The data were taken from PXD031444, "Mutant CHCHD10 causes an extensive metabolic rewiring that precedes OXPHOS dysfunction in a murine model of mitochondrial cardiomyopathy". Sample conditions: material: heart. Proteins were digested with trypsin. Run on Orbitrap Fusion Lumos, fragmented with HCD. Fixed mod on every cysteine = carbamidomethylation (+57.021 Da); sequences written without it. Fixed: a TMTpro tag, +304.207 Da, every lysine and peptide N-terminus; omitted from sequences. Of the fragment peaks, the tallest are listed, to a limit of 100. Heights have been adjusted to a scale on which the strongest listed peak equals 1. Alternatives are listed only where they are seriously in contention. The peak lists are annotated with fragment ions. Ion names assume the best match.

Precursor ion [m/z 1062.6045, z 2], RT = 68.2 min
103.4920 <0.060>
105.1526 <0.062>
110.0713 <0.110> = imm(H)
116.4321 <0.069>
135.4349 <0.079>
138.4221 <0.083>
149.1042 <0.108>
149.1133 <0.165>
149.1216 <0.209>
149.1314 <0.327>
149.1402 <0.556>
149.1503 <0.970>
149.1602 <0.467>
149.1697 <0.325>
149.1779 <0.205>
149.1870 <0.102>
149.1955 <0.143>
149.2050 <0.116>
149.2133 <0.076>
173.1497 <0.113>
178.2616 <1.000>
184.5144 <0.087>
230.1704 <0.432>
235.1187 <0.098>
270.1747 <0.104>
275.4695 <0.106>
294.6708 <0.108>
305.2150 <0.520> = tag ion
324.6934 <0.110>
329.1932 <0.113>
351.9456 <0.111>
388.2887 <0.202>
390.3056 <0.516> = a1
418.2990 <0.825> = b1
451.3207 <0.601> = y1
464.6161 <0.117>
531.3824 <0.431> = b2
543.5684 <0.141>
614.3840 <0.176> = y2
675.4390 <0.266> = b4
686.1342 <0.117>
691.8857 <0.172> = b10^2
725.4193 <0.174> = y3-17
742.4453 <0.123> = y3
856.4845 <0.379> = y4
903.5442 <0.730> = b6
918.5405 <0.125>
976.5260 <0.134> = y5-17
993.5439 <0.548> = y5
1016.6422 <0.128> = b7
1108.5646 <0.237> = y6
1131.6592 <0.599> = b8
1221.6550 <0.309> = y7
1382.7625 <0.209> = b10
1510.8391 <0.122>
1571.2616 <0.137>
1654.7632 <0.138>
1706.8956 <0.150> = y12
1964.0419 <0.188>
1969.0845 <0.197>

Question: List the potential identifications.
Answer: LLGSLDIDHNQYK (confident)

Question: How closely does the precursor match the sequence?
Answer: The m/z calculates to 1062.6009, so the error is +3.4 ppm.